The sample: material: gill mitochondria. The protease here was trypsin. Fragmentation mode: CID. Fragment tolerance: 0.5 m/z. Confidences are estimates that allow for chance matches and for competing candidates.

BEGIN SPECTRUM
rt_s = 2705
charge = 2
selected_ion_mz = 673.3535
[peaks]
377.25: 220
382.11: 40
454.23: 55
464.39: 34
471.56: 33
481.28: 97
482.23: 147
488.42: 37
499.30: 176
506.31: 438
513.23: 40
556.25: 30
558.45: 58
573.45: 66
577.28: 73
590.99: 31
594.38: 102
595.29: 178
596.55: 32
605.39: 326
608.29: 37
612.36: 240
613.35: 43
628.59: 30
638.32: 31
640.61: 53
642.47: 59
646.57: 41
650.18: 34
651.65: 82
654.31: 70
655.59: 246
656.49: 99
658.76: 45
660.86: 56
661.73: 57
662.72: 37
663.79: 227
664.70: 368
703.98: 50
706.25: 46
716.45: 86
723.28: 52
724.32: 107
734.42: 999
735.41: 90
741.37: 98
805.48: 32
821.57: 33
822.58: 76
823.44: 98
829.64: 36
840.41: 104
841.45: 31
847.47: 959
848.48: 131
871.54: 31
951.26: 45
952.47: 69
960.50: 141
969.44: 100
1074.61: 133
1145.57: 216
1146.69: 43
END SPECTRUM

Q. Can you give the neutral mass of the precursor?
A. 1344.692 Da, from (m/z − 1.00728) × 2.

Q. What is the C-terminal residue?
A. The residue is arginine (R).

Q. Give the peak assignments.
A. 377.25 -> y3; 481.28 -> b5-18; 482.23 -> b5-17; 499.30 -> b5; 506.31 -> y4; 573.45 -> y10^2; 594.38 -> b6-18; 595.29 -> b6-17; 605.39 -> y5; 612.36 -> b6; 613.35 -> b6 13C; 664.70 -> precursor-18^2; 723.28 -> b7-18; 724.32 -> b7-17; 734.42 -> y6; 735.41 -> y6 13C; 741.37 -> b7; 822.58 -> b8-18; 823.44 -> b8-17; 840.41 -> b8; 841.45 -> b8 13C; 847.47 -> y7; 848.48 -> y7 13C; 952.47 -> b9-17; 960.50 -> y8; 969.44 -> b9; 1074.61 -> y9; 1145.57 -> y10; 1146.69 -> y10 13C

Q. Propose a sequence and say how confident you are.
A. VTANLIEVESDR
Reliability: 99%

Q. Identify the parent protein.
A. Transglutaminase-like domain-containing protein (A0A8W8ILL9), residues 1143 to 1154 (not unique: other genes encoding it, 1).

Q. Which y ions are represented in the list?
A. y3, y4, y5, y6, y7, y8, y9 and y10.